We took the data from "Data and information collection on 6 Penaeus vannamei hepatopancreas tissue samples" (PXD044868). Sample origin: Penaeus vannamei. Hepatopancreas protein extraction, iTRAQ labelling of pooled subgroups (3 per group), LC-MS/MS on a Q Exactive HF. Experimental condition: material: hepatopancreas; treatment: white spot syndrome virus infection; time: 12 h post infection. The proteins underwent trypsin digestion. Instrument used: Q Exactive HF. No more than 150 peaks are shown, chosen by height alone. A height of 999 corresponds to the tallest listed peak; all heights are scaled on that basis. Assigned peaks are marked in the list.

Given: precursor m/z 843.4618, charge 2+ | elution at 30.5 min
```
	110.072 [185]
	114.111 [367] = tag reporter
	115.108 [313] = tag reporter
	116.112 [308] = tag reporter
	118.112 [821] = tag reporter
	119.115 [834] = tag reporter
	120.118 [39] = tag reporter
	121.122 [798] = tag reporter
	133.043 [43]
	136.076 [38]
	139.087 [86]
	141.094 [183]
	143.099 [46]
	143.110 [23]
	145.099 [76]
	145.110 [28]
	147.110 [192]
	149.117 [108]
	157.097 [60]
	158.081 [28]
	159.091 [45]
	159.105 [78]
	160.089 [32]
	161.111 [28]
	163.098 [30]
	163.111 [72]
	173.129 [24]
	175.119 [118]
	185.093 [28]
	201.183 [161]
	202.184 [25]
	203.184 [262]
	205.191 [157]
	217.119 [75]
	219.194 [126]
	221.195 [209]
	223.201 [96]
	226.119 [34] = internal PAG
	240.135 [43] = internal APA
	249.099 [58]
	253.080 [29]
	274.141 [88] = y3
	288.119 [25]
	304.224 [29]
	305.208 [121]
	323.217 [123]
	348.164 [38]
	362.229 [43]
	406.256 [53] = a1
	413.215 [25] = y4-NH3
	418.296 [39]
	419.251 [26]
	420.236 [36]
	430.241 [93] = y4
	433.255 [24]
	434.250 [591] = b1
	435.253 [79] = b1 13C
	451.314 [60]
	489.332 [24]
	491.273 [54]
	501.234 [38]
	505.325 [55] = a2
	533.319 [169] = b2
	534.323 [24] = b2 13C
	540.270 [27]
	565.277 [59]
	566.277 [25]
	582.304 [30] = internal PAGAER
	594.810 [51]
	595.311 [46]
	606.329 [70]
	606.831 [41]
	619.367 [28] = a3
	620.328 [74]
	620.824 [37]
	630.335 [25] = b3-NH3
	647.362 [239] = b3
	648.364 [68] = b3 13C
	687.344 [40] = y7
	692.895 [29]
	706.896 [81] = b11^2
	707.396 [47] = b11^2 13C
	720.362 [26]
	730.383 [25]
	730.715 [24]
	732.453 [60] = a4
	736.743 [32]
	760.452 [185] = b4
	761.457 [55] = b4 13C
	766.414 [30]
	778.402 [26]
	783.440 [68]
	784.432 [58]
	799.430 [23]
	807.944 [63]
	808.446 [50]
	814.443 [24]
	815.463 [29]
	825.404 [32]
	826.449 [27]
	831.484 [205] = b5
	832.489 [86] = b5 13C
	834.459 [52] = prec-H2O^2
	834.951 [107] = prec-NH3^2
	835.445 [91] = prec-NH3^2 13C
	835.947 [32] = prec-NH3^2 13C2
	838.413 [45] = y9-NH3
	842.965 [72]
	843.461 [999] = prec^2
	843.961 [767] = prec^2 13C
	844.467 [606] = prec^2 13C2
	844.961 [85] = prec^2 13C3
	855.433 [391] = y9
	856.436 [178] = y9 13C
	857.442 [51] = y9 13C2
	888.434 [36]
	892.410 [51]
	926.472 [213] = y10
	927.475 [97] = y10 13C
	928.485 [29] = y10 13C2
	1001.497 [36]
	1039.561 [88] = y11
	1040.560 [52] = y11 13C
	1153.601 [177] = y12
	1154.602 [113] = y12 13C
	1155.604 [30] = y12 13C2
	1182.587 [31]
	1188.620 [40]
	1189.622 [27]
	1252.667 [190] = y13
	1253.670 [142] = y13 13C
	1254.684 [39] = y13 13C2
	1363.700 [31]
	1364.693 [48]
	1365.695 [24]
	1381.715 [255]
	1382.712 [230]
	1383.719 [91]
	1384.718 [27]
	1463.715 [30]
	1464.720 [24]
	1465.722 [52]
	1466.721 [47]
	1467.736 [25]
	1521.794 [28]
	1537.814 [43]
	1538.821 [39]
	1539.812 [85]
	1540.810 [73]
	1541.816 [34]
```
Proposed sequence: [iTRAQ8plex]-EVNLAPAGAERPSA
Confidence: 99%
Other candidates: -
Formula: C65[13C]7H120N21[15N]O24
Backbone bonds with an ion: 8 of 13
Protein: Xanthine dehydrogenase (C7M84_013571, A0A3R7NW33)
Position in protein: 893-906
Species: Penaeus vannamei
Precursor neutral mass: 1684.909 Da
Stretches of unproven order: P6-A7, G8-E10, P12-A14